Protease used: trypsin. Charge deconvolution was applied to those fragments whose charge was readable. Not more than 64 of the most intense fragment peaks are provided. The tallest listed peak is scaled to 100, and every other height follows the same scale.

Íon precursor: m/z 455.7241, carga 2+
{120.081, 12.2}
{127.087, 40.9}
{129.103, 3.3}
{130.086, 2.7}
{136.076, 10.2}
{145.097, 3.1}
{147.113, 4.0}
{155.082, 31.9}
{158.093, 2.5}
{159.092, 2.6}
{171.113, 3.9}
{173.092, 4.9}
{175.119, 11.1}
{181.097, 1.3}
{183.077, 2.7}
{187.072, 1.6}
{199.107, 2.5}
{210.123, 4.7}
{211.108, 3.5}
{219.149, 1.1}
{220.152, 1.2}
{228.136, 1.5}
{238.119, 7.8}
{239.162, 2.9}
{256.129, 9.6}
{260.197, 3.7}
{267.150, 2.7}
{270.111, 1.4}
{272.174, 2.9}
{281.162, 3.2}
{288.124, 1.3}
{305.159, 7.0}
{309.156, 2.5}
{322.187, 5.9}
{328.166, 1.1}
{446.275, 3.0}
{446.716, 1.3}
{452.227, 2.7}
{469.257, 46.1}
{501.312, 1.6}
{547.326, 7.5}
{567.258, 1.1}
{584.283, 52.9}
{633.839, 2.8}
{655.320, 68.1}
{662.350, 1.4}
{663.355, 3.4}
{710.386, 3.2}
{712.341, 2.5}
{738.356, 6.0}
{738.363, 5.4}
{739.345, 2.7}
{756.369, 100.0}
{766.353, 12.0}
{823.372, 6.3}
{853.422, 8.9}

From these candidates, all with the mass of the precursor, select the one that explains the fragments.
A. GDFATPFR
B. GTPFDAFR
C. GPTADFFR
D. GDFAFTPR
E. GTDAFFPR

C, peptide GPTADFFR. Matched b and y ions by option: 3 for A, 6 for B, 10 for C, 3 for D and 3 for E.

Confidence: 0.99
Peak identities: y6 = 756.369, y5 = 655.320, y4 = 584.283, y3 = 469.257, a2 = 127.087, b2 = 155.082, imm. F = 120.081, y1 = 175.119, b3 = 256.129, y7 = 853.422, b3-H2O = 238.119, y2-NH3 = 305.159, y6-H2O = 738.356, y2 = 322.187, int. TA = 173.092, int. PT-CO = 171.113, int. TA-CO = 145.097, y6-NH3 = 739.345, y3-NH3 = 452.227, int. PT = 199.107, y1-NH3 = 158.093, b4-H2O = 309.156, int. AD = 187.072, a3 = 228.136, int. PT-H2O = 181.097, p-H2O^2 = 446.716, y5^2 = 328.166, y4-NH3 = 567.258